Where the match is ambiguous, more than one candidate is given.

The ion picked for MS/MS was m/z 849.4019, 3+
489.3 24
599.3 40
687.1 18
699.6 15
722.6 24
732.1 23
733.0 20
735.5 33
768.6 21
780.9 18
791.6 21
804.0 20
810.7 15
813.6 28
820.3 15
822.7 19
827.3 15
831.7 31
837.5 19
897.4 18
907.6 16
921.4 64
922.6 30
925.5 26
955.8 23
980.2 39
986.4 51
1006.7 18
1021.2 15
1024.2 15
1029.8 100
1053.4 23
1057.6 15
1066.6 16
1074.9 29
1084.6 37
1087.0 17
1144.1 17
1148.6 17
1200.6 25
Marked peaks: 489.3 = y4 | 735.5 = y6 | 921.4 = y8 | 1084.6 = y9 | 1053.4 = y20 2+ | 1148.6 = b12 | 732.1 = b15 2+ | 813.6 = b16 2+ | 980.2 = b19 2+ | 1029.8 = b20 2+ | 1087.0 = b21 2+ | 1200.6 = b23 2+ | 1066.6 = y9-H2O | 922.6 = y8 iso1
Proposed sequence: NPVMVASGTFGSGQEYGEFVDLNK
ID confidence: 90%
Precursor error: +1.7 ppm
Cleavages seen: 9 of 23
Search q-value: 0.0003
Source protein: Dihydroorotate dehydrogenase (pyrD, A0A1M6B591)
Location: 14-37
Taxon: Butyrivibrio fibrisolvens
Measured neutral mass: 2545.184 Da
Order taken from the database: N1-M4, V5-S12, G13-E15, G17-E18, L22-N23

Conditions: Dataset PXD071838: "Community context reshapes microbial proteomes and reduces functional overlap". Digestion protease: trypsin. MS/MS fragmentation: CID. Low-resolution MS/MS; allow 0.5 m/z on fragment masses.